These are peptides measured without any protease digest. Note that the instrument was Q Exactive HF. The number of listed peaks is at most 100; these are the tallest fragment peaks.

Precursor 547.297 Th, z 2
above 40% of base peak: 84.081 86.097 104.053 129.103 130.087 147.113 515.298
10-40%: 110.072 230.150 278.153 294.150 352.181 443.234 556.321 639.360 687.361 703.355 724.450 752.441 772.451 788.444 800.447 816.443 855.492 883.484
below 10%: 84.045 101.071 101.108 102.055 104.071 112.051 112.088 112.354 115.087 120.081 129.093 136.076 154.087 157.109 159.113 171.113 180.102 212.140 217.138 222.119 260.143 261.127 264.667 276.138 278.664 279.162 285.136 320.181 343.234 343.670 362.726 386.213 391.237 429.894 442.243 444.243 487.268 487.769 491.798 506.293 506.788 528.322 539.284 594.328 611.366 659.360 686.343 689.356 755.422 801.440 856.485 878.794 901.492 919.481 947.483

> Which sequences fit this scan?
RTQGLM[+15.9949]IMK
Match probability: 0.99
Could also be: none found

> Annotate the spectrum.
  84.045 immonium Q-NH3
  84.081 immonium K-NH3
  86.097 immonium L/I
  101.071 immonium Q
  101.108 immonium K
  104.053 immonium M
  112.088 immonium R-NH3
  129.103 y1-H2O
  130.087 y1-NH3
  147.113 y1
  222.119 b4++
  260.143 y2-H2O
  261.127 y2-NH3
  278.153 y2
  278.664 b5++
  343.670 b6-NH3++
  352.181 b6++
  386.213 b3
  391.237 y3
  443.234 b4
  515.298 precursor-CH4SO++
  528.322 a5
  556.321 b5
  639.360 b6-CH4SO
  703.355 b6
  752.441 b7-CH4SO
  788.444 a7
  816.443 b7
  883.484 b8-CH4SO
  919.481 y8-H2O
  947.483 b8

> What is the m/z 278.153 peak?
At m/z 278.153 the ion is y2, which denotes the last 2 residues (MK), charge 1+.